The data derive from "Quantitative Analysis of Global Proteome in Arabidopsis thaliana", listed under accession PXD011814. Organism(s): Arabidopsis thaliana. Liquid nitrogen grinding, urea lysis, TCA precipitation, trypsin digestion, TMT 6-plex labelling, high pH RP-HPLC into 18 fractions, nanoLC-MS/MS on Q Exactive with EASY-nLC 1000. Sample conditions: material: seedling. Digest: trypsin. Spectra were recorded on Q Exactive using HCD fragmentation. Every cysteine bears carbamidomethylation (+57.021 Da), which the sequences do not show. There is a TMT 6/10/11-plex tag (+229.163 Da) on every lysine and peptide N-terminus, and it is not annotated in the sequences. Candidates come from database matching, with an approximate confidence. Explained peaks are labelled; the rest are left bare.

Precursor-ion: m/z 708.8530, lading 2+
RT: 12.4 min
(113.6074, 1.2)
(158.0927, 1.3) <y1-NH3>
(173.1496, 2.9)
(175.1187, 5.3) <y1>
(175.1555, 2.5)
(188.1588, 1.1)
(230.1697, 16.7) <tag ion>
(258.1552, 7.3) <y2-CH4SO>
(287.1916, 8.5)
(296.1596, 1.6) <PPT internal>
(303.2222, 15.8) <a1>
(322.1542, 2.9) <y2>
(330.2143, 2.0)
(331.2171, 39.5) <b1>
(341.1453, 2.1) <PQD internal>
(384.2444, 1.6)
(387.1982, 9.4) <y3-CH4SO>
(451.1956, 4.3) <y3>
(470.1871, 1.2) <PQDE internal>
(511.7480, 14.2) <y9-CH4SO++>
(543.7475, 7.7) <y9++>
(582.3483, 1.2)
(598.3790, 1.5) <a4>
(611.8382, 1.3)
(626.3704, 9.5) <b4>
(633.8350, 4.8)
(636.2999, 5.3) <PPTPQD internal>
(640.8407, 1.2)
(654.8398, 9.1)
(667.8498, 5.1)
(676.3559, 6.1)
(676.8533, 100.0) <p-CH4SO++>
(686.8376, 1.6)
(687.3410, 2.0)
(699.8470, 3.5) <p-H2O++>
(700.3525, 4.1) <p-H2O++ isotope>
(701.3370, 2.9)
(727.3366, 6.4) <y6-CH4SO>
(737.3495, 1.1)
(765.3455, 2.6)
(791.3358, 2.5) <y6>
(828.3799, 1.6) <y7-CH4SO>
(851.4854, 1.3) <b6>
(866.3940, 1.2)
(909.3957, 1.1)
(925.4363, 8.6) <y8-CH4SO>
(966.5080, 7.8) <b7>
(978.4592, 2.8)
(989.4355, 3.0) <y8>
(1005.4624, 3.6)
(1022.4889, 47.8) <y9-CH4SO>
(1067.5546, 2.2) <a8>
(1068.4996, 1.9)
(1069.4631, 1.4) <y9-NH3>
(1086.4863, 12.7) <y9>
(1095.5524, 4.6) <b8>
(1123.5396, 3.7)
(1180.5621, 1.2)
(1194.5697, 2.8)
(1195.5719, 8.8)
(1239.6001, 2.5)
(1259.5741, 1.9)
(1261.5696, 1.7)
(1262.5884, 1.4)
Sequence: TPPTPQDEM(ox)R
Confidence in the match: confident
Chemical formula: C56[13C]4H98N15[15N]O21S
Precursor error: -0.2 ppm
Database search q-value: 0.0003
Observed mass: 1415.691 Da